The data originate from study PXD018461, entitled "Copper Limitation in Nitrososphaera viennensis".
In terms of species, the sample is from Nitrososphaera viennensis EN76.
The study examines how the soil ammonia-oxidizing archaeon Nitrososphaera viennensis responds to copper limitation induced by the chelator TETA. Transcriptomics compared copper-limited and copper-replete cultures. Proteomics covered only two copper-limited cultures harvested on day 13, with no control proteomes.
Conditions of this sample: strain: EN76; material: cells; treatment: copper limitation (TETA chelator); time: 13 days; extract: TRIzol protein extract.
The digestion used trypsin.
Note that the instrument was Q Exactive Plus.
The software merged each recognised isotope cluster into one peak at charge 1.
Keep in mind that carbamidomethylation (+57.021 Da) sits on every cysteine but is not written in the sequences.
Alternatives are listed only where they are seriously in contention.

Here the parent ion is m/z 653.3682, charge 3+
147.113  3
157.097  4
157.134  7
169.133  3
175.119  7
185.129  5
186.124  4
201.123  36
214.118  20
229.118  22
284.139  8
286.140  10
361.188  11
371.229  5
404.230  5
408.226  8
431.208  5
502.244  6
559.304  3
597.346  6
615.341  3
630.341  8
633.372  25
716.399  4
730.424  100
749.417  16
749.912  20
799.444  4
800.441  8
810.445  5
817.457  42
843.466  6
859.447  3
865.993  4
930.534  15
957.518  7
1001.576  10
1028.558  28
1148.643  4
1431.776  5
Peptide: VEGIKPWFALSPPKGGFK, 99%
Modified residues: none
Share of listed intensity explained: 74%
Bonds covered: 11 of 17
Protein's organism: Nitrososphaera viennensis
Fragment annotation: 730.424 y7 | 817.457 y8 | 201.123 a2 | 1028.558 b9 | 633.372 y6 | 229.118 b2 | 930.534 y9 | 286.140 b3 | 1001.576 y10 | 284.139 internal PW | 408.226 y4 | 957.518 b8 | 157.134 internal AL-CO | 502.244 internal PWFA | 185.129 internal AL | 431.208 internal PWF | 1431.776 y13 | 810.445 b7 | 1148.643 y11 | 799.444 y8-H2O | 716.399 y13++ | 186.124 internal KG | 559.304 internal KPWF | 147.113 y1